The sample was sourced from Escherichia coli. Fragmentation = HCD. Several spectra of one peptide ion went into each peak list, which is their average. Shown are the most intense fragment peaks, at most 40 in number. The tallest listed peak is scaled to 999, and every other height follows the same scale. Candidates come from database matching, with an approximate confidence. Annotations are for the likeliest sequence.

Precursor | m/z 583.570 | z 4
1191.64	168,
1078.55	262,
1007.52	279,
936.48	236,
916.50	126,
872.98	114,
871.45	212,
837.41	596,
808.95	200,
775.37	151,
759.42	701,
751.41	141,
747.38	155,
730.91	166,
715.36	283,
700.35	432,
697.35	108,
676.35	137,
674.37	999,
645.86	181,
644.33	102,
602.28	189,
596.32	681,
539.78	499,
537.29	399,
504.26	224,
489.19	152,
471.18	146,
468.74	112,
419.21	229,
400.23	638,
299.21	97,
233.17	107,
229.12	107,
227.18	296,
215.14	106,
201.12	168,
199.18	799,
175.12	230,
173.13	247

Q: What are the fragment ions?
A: y1 = 175.12; y3 = 400.23; y4 = 537.29; y5 = 700.35; y6 = 837.41; y6(2+) = 419.21; y7 = 936.48; y7(2+) = 468.74; y8 = 1007.52; y8(2+) = 504.26; y9 = 1078.55; y9(2+) = 539.78; y10 = 1191.64; y10(2+) = 596.32; y11(2+) = 645.86; y12(2+) = 674.37; y13(2+) = 730.91; y14(2+) = 759.42; y15(2+) = 808.95; y17(2+) = 872.98; y18(2+) = 916.50; b2 = 227.18; b7 = 644.33; b8 = 715.36; b10 = 871.45; b8-H2O = 697.35; a2 = 199.18; IS-CO internal = 173.13; IS internal = 201.12

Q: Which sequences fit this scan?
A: IISGESGAVGLGVLAAVHYHPQR (very high, 99%)

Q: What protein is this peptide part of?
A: Diaminopropionate ammonia-lyase (ygeX, P66899), residues 334 to 356.

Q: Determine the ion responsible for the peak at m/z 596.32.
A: The peak at m/z 596.32 is y10(2+): the last 10 residues (LAAVHYHPQR), charge 2+.

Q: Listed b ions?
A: b2, b7, b8 and b10.